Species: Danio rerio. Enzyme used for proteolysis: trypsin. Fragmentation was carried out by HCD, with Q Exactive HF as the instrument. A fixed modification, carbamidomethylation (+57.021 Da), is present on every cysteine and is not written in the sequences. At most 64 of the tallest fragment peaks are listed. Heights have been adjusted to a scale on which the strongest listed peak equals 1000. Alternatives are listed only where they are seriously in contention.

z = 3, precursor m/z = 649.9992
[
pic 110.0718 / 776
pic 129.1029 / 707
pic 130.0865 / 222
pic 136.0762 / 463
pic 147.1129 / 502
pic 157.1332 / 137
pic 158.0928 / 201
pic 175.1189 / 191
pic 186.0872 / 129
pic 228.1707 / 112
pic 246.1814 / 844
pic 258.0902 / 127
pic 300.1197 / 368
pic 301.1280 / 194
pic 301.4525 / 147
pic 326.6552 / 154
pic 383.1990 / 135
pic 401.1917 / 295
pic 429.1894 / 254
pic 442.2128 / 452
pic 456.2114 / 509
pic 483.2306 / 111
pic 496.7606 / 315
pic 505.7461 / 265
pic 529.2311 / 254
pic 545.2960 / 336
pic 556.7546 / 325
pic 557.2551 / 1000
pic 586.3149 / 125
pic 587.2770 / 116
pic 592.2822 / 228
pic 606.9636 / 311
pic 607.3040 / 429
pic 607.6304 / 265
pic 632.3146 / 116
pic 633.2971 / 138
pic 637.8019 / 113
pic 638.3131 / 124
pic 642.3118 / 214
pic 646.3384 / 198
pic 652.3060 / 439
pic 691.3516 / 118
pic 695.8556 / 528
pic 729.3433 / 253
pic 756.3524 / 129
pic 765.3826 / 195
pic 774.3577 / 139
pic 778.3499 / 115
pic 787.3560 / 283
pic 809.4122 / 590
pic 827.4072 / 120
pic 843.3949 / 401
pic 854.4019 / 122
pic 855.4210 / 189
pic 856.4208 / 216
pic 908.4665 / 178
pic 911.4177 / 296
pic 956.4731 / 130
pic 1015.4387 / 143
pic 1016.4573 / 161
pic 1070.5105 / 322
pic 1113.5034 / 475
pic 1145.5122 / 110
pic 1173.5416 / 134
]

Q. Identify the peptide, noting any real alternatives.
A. KVDDGHIININSICGHR (99%)

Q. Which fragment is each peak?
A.
m/z 175.1189: y1
m/z 529.2311: y4
m/z 642.3118: y5
m/z 729.3433: y6
m/z 843.3949: y7
m/z 956.4731: y8
m/z 1070.5105: y9
m/z 607.3040: y16(3+)
m/z 228.1707: b2
m/z 652.3060: b6
m/z 326.6552: b6(2+)
m/z 765.3826: b7
m/z 383.1990: b7(2+)
m/z 496.7606: b9(2+)
m/z 158.0928: y1-NH3
m/z 110.0718: Imm-H